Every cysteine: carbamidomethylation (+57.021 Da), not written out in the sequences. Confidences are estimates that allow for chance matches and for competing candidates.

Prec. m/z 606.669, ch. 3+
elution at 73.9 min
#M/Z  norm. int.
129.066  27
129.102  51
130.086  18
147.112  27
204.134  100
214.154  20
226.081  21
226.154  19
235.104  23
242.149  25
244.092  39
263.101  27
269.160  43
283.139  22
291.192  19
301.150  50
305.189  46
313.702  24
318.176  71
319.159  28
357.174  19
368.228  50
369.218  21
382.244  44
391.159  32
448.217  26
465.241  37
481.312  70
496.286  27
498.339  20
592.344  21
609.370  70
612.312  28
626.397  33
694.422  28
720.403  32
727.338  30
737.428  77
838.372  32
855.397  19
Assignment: (+43.01)-IPKVQQLLQDFFNGK
Confidence: highly likely, 90%
Matched intensity: 76%
Bond coverage: 11 of 14
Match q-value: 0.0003
Stretches of unproven order: I1-K3
Labelled peaks: 129.102: a1, 130.086: y1-NH3, 147.112: y1, 204.134: y2, 214.154: internal QL-CO, 226.154: a2, 242.149: internal QL, 244.092: internal QD, 263.101: internal DF, 301.150: y3-NH3, 305.189: b5 2+, 318.176: y3, 357.174: internal LQD, 369.218: b6 2+, 382.244: b3, 391.159: internal QDF, 448.217: y4-NH3, 465.241: y4, 481.312: b4, 592.344: b5-NH3, 609.370: b5, 612.312: y5, 694.422: internal PKVQQL, 720.403: b6-NH3, 727.338: y6, 737.428: b6, 838.372: y7-NH3, 855.397: y7

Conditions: Digestion was done with trypsin. Tandem mass spectra were obtained by HCD.